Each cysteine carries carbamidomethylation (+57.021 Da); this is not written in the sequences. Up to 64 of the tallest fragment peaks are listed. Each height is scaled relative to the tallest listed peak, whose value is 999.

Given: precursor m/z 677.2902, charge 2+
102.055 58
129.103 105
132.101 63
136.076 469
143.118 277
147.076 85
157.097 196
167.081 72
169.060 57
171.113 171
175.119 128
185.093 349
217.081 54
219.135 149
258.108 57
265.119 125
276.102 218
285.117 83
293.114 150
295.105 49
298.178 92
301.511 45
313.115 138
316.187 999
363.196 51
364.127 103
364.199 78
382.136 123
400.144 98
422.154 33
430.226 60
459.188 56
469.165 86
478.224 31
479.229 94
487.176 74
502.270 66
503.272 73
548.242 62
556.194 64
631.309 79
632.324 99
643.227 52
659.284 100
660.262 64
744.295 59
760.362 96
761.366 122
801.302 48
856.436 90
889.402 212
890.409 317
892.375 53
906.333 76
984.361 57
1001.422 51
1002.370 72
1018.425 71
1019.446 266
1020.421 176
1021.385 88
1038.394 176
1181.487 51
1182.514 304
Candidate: EGGSSSSSTGSNPSI
Match probability: 90%
Precursor mass error: -2.5 ppm; Matched intensity: 26%; Bond coverage: 4 of 14; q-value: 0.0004; Precursor neutral mass: 1352.566 Da
Annotation: a1 (102.055), y1 (132.101), b2-H2O (169.060), y2 (219.135), y3-H2O (298.178), b4-H2O (313.115), y3 (316.187), b5-H2O (400.144), y4 (430.226), b6-H2O (487.176), b11-H2O (906.333), b12-NH3 (1021.385), b12 (1038.394)

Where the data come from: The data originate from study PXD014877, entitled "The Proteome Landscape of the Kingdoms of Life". The sample: organism: Gallus gallus; fraction: high-pH fraction 7. Digest: trypsin. Acquisition details: instrument Q Exactive, fragmentation HCD.